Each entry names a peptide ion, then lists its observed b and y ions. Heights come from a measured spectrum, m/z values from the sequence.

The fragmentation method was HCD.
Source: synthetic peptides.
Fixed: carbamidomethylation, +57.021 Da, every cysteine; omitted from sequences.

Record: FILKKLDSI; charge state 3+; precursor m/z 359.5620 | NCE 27
132.102[65] <y1>
219.134[28] <y2>
261.160[79] <b2>
352.221[9] <y6^2>
374.244[7] <b3>
408.763[89] <y7^2>
429.776[16] <b7^2>
465.305[49] <y8^2>
473.292[19] <b8^2>
575.340[37] <y5>
703.435[100] <y6>
743.518[5] <b6>
816.519[35] <y7>

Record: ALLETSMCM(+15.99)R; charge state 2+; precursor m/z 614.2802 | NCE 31
175.119[7] <y1>
185.128[80] <b2>
298.213[27] <b3>
322.154[4] <y2>
350.632[3] <y5^2>
401.156[6] <y6^2>
427.255[6] <b4>
482.185[18] <y3>
522.220[5] <y8^2>
613.225[20] <y4>
700.258[46] <y5>
801.305[100] <y6>
930.348[76] <y7>
1043.432[40] <y8>

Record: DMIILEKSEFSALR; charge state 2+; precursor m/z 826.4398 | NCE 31
175.119[10] <y1>
247.075[68] <b2>
359.240[3] <y3>
360.159[100] <b3>
446.272[5] <y4>
469.259[7] <y8^2>
473.243[42] <b4>
533.780[4] <y9^2>
586.327[8] <b5>
590.322[17] <y10^2>
593.341[14] <y5>
646.864[30] <y11^2>
703.406[13] <y12^2>
715.370[4] <b6>
722.383[11] <y6>
768.926[7] <y13^2>
809.415[62] <y7>
930.496[2] <b8>
937.510[59] <y8>
1066.553[75] <y9>
1179.637[80] <y10>
1292.721[38] <y11>
1405.805[4] <y12>

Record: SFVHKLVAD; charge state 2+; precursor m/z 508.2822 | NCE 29
134.045[24] <y1>
205.082[73] <y2>
235.108[100] <b2>
304.150[8] <y3>
334.176[10] <b3>
341.698[34] <y6^2>
356.711[6] <b6^2>
391.232[77] <y7^2>
406.245[28] <b7^2>
441.763[32] <b8^2>
464.766[17] <y8^2>
471.235[16] <b4>
545.329[40] <y5>
599.330[20] <b5>
682.388[94] <y6>
712.414[41] <b6>
781.457[40] <y7>
811.482[39] <b7>

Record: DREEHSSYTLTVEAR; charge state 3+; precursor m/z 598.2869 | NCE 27
175.119[25] <y1>
246.156[25] <y2>
334.143[37] <b5^2>
375.199[19] <y3>
377.659[35] <b6^2>
421.175[38] <b7^2>
474.267[24] <y4>
502.707[32] <b8^2>
530.221[10] <b4>
553.231[47] <b9^2>
563.791[5] <y10^2>
575.315[100] <y5>
609.773[19] <b10^2>
660.297[11] <b11^2>
667.279[19] <b5>
688.399[54] <y6>
789.446[55] <y7>
841.344[6] <b7>
952.510[17] <y8>
1004.407[5] <b8>
1039.542[16] <y9>

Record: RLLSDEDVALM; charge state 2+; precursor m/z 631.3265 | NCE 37
150.058[15] <y1>
263.142[11] <y2>
383.277[4] <b3>
415.206[2] <b7^2>
470.309[2] <b4>
585.336[14] <b5>
714.378[6] <b6>
829.405[100] <b7>
928.473[28] <b8>
999.511[48] <b9>
1112.595[4] <b10>

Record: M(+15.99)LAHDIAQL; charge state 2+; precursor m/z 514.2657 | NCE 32
132.102[38] <y1>
235.115[1] <b4^2>
260.160[11] <y2>
261.127[9] <b2>
292.628[17] <b5^2>
331.198[2] <y3>
332.164[7] <b3>
349.171[19] <b6^2>
384.689[13] <b7^2>
448.718[2] <b8^2>
469.223[15] <b4>
584.250[90] <b5>
697.334[82] <b6>
767.405[3] <y7>
768.371[100] <b7>
896.429[19] <b8>

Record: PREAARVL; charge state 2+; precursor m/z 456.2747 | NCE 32
132.102[19] <y1>
231.170[16] <y2>
254.161[32] <b2>
341.193[95] <b6^2>
383.204[10] <b3>
390.727[8] <b7^2>
407.748[29] <y7^2>
454.241[10] <b4>
458.309[12] <y4>
525.278[25] <b5>
529.346[33] <y5>
658.388[100] <y6>

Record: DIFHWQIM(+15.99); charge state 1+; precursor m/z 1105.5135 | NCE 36
166.053[8] <y1>
229.118[9] <b2>
279.137[18] <y2>
376.187[5] <b3>
407.196[3] <y3>
513.246[100] <b4>
593.275[7] <y4>
699.325[47] <b5>
730.334[9] <y5>
827.383[50] <b6>
877.403[2] <y6>
940.468[12] <b7>

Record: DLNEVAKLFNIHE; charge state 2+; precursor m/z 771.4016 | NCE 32
148.060[1] <y1>
229.118[28] <b2>
285.119[100] <y2>
343.161[43] <b3>
398.203[10] <y3>
472.204[47] <b4>
486.269[5] <y8^2>
512.246[17] <y4>
535.803[3] <y9^2>
571.272[13] <b5>
600.325[5] <y10^2>
642.309[9] <b6>
657.346[9] <y11^2>
659.315[18] <y5>
697.875[3] <b12^2>
713.888[5] <y12^2>
770.404[2] <b7>
772.399[53] <y6>
883.488[11] <b8>
900.494[19] <y7>
971.531[34] <y8>
1030.557[8] <b9>
1070.599[12] <y9>
1144.600[6] <b10>
1199.642[4] <y10>
1257.684[7] <b11>
1313.685[2] <y11>

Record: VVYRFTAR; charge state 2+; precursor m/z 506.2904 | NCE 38
175.119[100] <y1>
199.144[14] <b2>
246.156[5] <y2>
325.690[3] <y5^2>
407.222[6] <y6^2>
419.235[4] <b7^2>
456.756[4] <y7^2>
494.272[22] <y4>
518.309[6] <b4>
766.425[4] <b6>
837.462[6] <b7>

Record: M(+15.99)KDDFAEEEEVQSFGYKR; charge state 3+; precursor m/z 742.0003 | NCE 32
175.119[29] <y1>
262.153[2] <y4^2>
276.138[14] <b2>
303.214[10] <y2>
335.687[7] <y5^2>
362.652[2] <b6^2>
379.203[12] <y6^2>
391.165[8] <b3>
427.173[9] <b7^2>
443.233[11] <y7^2>
466.277[7] <y3>
491.695[16] <b8^2>
492.767[13] <y8^2>
506.192[8] <b4>
523.299[44] <y4>
556.216[15] <b9^2>
557.288[6] <y9^2>
620.737[13] <b10^2>
653.260[12] <b5>
670.367[40] <y5>
686.331[7] <y11^2>
724.297[22] <b6>
750.852[6] <y12^2>
757.399[100] <y6>
786.370[9] <y13^2>
853.340[25] <b7>
859.905[7] <y14^2>
885.458[95] <y7>
917.418[6] <y15^2>
974.932[17] <y16^2>
982.382[15] <b8>
984.526[31] <y8>
1038.979[4] <y17^2>
1111.425[11] <b9>
1113.569[16] <y9>
1240.467[16] <b10>
1242.611[9] <y10>
1339.536[4] <b11>
1371.654[6] <y11>
1500.697[3] <y12>